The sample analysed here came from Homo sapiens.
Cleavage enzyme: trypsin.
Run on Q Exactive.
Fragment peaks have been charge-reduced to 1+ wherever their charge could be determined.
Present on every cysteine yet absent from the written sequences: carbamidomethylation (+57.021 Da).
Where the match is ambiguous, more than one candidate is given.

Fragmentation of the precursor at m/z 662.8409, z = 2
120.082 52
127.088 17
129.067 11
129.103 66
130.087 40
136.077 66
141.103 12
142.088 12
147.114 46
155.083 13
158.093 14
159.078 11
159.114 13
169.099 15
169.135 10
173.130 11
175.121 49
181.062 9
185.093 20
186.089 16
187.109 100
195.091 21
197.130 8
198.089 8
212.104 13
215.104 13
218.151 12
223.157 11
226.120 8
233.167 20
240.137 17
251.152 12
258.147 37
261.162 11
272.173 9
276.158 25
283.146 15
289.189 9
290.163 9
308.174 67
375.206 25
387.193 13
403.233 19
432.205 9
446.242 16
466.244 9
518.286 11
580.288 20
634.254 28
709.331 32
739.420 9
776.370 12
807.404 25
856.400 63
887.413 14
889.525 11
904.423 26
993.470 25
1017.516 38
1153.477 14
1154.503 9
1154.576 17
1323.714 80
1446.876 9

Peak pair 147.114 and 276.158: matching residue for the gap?
The separation is 129.044, consistent with glutamate (E) at residue mass 129.043.

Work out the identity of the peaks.
147.114 y1; 276.158 y2; 518.286 y4; 776.370 y6; 904.423 y7; 1017.516 y8; 1154.576 y9; 308.174 b3; 807.404 b7; 129.103 y1-H2O; 130.087 y1-NH3; 258.147 y2-H2O; 387.193 y3-H2O; 887.413 y7-NH3; 290.163 b3-H2O

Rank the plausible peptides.
1. IGHLQEELEEK, 99%

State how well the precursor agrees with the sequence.
Referenced to the computed m/z of 662.8408, the error is +0.2 ppm.

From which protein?
Golgin subfamily A member 4 (GOLGA4, Q13439), residues 1794 to 1804.

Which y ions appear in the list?
y1, y2, y4, y6, y7, y8 and y9.

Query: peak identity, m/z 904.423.
At m/z 904.423 the ion is y7, which denotes the last 7 residues (QEELEEK), charge 1+.